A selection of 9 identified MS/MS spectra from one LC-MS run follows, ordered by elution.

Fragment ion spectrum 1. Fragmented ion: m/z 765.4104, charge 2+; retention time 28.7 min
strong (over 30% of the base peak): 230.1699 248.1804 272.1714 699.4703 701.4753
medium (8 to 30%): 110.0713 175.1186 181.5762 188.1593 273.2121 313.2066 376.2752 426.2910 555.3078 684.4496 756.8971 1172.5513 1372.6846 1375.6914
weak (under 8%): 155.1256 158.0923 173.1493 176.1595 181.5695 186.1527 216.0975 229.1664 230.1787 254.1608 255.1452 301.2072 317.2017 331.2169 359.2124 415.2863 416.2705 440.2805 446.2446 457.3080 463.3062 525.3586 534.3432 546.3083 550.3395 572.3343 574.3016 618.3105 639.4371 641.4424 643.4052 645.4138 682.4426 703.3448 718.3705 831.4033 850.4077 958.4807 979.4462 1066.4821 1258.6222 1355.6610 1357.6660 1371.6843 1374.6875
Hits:
1) (tmt)-ARDYC(cam)TSAK(tmt) (90%)
Mods: a TMT 6/10/11-plex tag on the N-terminus, carbamidomethylation on C5 and a TMT 6/10/11-plex tag on K9 | Precursor mass error: -0.7 ppm | Intensity explained: 27% | Measured neutral mass: 1528.806 Da
What each peak is:
230.1699,cleaved tag
273.2121,a1
301.2072,b1
376.2752,y1
440.2805,b2-NH3
457.3080,b2
534.3432,y3
555.3078,b3-NH3
572.3343,b3
718.3705,b4-NH3
756.8971,prec-NH3 2+
958.4807,y6
979.4462,b6-NH3
1066.4821,b7-NH3

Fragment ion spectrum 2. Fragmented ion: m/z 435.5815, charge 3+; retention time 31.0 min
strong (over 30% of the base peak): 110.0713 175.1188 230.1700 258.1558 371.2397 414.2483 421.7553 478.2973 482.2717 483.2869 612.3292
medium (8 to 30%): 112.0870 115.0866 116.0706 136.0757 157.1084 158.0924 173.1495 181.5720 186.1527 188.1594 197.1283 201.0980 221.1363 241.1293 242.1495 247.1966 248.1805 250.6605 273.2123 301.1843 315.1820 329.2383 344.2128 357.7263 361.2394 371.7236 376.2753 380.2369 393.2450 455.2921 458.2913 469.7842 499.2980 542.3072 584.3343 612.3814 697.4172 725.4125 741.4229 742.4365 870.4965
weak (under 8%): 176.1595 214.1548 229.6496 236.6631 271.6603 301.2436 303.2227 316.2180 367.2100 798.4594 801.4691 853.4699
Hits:
1) (tmt)-NRELQIM(ox)R (99%)
Mods: a TMT 6/10/11-plex tag on the N-terminus and oxidation on M7 | Precursor mass error: -0.5 ppm | Intensity explained: 50% | Measured neutral mass: 1303.723 Da
What each peak is:
112.0870,immonium R-NH3
157.1084,y1-H2O
158.0924,y1-NH3
175.1188,y1
230.1700,cleaved tag
242.1495,b2-NH3 2+
250.6605,b2 2+
258.1558,y2-CH4SO
315.1820,b3 2+
316.2180,a1
344.2128,b1
371.2397,y3-CH4SO
371.7236,b4 2+
414.2483,prec-CH4SO 3+
483.2869,b2-NH3
499.2980,y4-CH4SO
612.3292,b3-NH3
612.3814,y5-CH4SO
725.4125,b4-NH3
741.4229,y6-CH4SO
742.4365,b4
853.4699,b5-NH3
870.4965,b5

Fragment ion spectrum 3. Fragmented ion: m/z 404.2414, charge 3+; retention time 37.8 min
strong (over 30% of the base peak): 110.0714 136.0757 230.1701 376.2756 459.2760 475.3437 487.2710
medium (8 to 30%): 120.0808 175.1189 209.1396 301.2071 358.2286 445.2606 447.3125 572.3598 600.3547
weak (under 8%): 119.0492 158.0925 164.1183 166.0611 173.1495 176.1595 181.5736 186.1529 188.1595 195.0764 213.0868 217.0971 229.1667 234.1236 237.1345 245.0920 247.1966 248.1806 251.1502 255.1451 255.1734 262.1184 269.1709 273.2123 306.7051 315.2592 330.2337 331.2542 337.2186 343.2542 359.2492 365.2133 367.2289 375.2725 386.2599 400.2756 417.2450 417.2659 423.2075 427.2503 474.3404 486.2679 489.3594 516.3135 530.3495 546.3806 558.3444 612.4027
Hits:
1) (tmt)-QSIHVLER (98%)
Mods: a TMT 6/10/11-plex tag on the N-terminus | Precursor mass error: -0.7 ppm | Intensity explained: 34% | Measured neutral mass: 1209.702 Da
What each peak is:
110.0714,immonium H
158.0925,y1-NH3
175.1189,y1
230.1701,cleaved tag
330.2337,a1
358.2286,b1
417.2450,y3
417.2659,a2
427.2503,y7 2+
445.2606,b2
516.3135,y4
530.3495,a3
558.3444,b3

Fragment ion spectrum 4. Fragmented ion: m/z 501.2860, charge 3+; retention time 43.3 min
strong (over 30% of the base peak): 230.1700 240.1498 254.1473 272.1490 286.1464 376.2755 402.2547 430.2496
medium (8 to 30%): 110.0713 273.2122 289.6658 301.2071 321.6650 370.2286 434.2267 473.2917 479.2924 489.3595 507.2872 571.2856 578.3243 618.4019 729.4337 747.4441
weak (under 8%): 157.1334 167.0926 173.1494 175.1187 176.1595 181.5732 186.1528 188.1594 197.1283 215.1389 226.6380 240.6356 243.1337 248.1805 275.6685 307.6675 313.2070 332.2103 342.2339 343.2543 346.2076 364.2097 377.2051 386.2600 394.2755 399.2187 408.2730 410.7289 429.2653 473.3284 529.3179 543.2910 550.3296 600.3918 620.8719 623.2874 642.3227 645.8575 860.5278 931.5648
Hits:
1) (tmt)-M(ox)GHALEEIK(tmt) (99%)
Mods: a TMT 6/10/11-plex tag on the N-terminus, oxidation on M1 and a TMT 6/10/11-plex tag on K9 | Precursor mass error: -0.9 ppm | Intensity explained: 43% | Measured neutral mass: 1500.836 Da
What each peak is:
110.0713,immonium H
230.1700,cleaved tag
286.1464,b3 2+
321.6650,b4 2+
370.2286,b2-CH4SO
376.2755,y1
377.2051,b1
434.2267,b2
489.3595,y2
507.2872,b3-CH4SO
543.2910,a3
571.2856,b3
578.3243,b4-CH4SO
600.3918,y3-H2O
618.4019,y3
642.3227,b4
729.4337,y4-H2O
747.4441,y4
860.5278,y5
931.5648,y6

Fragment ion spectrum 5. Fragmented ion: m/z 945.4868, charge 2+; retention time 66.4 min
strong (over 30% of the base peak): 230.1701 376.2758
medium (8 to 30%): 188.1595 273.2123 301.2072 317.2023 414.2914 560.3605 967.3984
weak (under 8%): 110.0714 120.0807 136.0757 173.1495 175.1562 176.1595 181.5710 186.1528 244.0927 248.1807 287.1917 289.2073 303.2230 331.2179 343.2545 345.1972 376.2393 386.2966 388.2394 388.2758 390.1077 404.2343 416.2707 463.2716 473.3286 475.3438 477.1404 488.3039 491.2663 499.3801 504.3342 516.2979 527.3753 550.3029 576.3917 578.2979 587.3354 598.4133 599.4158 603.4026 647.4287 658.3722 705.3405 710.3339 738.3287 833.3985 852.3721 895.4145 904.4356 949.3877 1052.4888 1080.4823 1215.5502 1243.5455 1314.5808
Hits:
1) (tmt)-SSSSC(cam)NDLYATVK(tmt) (99%)
Mods: a TMT 6/10/11-plex tag on the N-terminus, carbamidomethylation on C5 and a TMT 6/10/11-plex tag on K13 | Precursor mass error: -0.8 ppm | Intensity explained: 58% | Measured neutral mass: 1888.959 Da
What each peak is:
136.0757,immonium Y
230.1701,cleaved tag
289.2073,a1
317.2023,b1
376.2393,a2
376.2758,y1
390.1077,internal C(cam)ND
404.2343,b2
463.2716,a3
475.3438,y2
477.1404,internal SC(cam)ND
491.2663,b3
550.3029,a4
576.3917,y3
578.2979,b4
647.4287,y4
710.3339,a5
738.3287,b5
852.3721,b6
949.3877,b7-H2O
967.3984,b7
1052.4888,a8
1080.4823,b8
1215.5502,a9
1243.5455,b9
1314.5808,b10

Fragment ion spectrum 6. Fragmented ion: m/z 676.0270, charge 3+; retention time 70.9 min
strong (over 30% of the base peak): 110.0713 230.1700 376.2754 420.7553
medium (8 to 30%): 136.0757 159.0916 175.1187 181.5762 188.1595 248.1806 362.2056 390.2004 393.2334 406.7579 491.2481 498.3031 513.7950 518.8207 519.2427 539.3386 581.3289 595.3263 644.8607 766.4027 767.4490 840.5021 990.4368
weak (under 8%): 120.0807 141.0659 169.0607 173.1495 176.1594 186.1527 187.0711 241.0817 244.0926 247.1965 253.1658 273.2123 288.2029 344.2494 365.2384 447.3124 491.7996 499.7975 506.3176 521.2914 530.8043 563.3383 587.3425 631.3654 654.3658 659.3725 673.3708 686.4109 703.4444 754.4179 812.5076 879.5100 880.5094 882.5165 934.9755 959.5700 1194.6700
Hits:
1) (tmt)-C(cam)EPASTDLRIDYK(tmt) (99%)
Mods: a TMT 6/10/11-plex tag on the N-terminus, carbamidomethylation on C1 and a TMT 6/10/11-plex tag on K13 | Precursor mass error: -0.7 ppm | Intensity explained: 38% | Measured neutral mass: 2025.059 Da
What each peak is:
136.0757,immonium Y
230.1700,cleaved tag
362.2056,a1
376.2754,y1
390.2004,b1
491.2481,a2
498.3031,internal DLRI
518.8207,y6 2+
519.2427,b2
539.3386,y2
654.3658,y3
754.4179,y11 2+
767.4490,y4
990.4368,b7

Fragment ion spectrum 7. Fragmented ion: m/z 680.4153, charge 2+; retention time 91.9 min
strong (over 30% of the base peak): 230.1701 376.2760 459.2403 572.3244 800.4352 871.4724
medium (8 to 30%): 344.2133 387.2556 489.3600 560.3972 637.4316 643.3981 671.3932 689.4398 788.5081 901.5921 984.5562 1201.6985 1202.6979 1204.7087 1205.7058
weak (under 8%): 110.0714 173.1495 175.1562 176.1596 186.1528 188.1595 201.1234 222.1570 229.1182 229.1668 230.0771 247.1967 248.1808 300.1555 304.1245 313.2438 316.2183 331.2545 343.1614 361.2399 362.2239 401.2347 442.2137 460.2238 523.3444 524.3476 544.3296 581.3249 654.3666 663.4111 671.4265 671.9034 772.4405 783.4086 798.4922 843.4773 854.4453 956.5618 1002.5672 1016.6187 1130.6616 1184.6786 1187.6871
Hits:
1) (tmt)-NDLVEALK(tmt) (99%)
Mods: a TMT 6/10/11-plex tag on the N-terminus and a TMT 6/10/11-plex tag on K8 | Precursor mass error: -1.1 ppm | Intensity explained: 76% | Measured neutral mass: 1358.816 Da
What each peak is:
201.1234,internal DL-CO
229.1182,internal DL
230.1701,cleaved tag
300.1555,internal VEA
316.2183,a1
344.2133,b1
376.2760,y1
442.2137,b2-NH3
459.2403,b2
489.3600,y2
544.3296,a3
560.3972,y3
572.3244,b3
643.3981,a4
654.3666,b4-NH3
671.3932,b4
671.4265,y4-H2O
671.9034,prec-NH3 2+
689.4398,y4
772.4405,a5
783.4086,b5-NH3
788.5081,y5
800.4352,b5
843.4773,a6
854.4453,b6-NH3
871.4724,b6
901.5921,y6
956.5618,a7
984.5562,b7
1016.6187,y7

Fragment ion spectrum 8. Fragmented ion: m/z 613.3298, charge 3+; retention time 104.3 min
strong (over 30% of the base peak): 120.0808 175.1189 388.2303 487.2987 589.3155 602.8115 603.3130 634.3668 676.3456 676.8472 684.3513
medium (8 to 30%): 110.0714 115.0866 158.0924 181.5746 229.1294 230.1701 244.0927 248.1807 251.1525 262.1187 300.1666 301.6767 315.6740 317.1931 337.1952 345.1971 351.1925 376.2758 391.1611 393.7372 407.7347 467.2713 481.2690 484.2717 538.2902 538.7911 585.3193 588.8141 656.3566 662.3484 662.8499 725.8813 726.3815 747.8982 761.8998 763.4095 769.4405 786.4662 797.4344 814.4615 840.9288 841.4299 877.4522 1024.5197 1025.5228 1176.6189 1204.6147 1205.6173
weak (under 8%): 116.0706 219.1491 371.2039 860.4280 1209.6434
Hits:
1) (tmt)-DREALFNEFVAAAR (99%)
Mods: a TMT 6/10/11-plex tag on the N-terminus | Precursor mass error: -0.5 ppm | Intensity explained: 75% | Measured neutral mass: 1836.968 Da
What each peak is:
120.0808,immonium F
158.0924,y1-NH3
175.1189,y1
229.1294,y2-NH3
230.1701,cleaved tag
244.0927,internal NE
251.1525,b2 2+
262.1187,internal FN
300.1666,y3-NH3
315.6740,b3 2+
317.1931,y3
345.1971,b1
351.1925,b4 2+
371.2039,y4-NH3
388.2303,y4
391.1611,internal FNE
407.7347,b5 2+
481.2690,b6 2+
484.2717,b2-NH3
487.2987,y5
538.2902,b7 2+
538.7911,b7 2+ iso1
602.8115,b8 2+
603.3130,b8 2+ iso1
634.3668,y6
676.3456,b9 2+
676.8472,b9 2+ iso1
684.3513,b4-NH3
725.8813,b10 2+
726.3815,b10 2+ iso1
763.4095,y7
786.4662,a5
797.4344,b5-NH3
814.4615,b5
860.4280,y8-NH3
877.4522,y8
1024.5197,y9
1025.5228,y9 iso1
1176.6189,a8
1204.6147,b8
1205.6173,b8 iso1

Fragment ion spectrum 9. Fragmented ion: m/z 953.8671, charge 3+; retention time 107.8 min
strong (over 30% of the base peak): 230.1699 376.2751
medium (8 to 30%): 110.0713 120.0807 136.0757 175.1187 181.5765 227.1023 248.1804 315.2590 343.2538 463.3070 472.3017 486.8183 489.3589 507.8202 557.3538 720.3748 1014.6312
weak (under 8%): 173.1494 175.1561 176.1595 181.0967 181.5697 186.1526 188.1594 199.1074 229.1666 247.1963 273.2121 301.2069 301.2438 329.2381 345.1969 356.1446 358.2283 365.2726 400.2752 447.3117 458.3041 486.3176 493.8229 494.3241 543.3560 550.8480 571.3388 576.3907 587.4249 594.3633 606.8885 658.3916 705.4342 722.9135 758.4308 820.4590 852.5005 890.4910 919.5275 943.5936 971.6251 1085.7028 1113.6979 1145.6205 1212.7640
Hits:
1) (tmt)-IK(tmt)NEAVVFPEEPEVSEDLK(tmt) (99%)
Mods: a TMT 6/10/11-plex tag on the N-terminus, a TMT 6/10/11-plex tag on K2 and a TMT 6/10/11-plex tag on K19 | Precursor mass error: -3.2 ppm | Intensity explained: 51% | Measured neutral mass: 2858.579 Da
What each peak is:
120.0807,immonium F
230.1699,cleaved tag
315.2590,a1
343.2538,b1
356.1446,internal PEE
376.2751,y1
472.3017,b4 2+
489.3589,y2
507.8202,b5 2+
557.3538,b6 2+
606.8885,b7 2+
820.4590,y5
919.5275,y6
943.5936,b4
1014.6312,b5
1085.7028,a6
1113.6979,b6
1145.6205,y8
1212.7640,b7

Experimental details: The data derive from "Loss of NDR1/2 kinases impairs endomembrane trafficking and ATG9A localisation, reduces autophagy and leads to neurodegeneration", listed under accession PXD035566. The material is from Mus musculus. Digestion protease: trypsin. Fragmentation by HCD; spectra measured on Orbitrap Eclipse.